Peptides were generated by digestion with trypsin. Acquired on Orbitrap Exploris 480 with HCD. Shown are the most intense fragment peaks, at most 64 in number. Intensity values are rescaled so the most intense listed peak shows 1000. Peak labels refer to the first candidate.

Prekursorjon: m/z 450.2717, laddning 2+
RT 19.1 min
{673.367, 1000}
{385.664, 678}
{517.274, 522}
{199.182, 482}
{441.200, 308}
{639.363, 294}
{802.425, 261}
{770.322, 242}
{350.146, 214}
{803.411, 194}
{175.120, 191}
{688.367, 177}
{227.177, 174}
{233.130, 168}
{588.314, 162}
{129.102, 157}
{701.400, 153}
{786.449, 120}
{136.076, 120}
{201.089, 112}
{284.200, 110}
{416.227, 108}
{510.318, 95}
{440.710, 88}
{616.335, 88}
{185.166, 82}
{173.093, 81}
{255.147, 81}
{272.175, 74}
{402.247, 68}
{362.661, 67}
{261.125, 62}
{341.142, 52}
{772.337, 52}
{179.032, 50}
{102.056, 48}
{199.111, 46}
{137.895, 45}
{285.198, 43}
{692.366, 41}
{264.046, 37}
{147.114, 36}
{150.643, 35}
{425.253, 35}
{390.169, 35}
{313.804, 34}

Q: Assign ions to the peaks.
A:
mz,ion
175.120,y1 +R
272.175,y2 +P
416.227,y4 +GS
517.274,y5 +T
616.335,y6 +V
673.367,y7 +G
786.449,y8 +L
227.177,b2 +LL
284.200,b3 +G
255.147,y2-17
199.182,a2

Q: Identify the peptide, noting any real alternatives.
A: LLGVTGSPR 99%

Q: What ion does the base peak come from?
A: At m/z 673.367: y7, corresponding to the last 7 residues (GVTGSPR), charge 1+.

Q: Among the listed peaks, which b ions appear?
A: b2 and b3.